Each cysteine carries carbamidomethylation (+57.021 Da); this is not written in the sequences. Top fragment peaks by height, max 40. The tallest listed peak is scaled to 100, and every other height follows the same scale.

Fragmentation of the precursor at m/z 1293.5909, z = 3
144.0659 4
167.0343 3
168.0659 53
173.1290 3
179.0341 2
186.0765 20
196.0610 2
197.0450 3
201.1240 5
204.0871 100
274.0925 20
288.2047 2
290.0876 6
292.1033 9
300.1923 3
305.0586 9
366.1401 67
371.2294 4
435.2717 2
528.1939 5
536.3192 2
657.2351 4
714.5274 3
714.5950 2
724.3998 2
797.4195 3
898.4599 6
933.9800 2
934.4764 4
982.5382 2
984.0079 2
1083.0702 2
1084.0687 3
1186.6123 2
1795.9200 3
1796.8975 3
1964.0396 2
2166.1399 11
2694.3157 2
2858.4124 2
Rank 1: unknown

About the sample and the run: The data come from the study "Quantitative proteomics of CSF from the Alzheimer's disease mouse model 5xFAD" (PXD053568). The sample was obtained from Mus musculus. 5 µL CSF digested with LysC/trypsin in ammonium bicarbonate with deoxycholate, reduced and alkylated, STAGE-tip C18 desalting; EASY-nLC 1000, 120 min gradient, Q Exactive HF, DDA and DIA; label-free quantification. Experimental condition: material: cerebrospinal fluid. Digestion enzyme: trypsin. Precursors were fragmented using HCD; instrument: Q Exactive HF.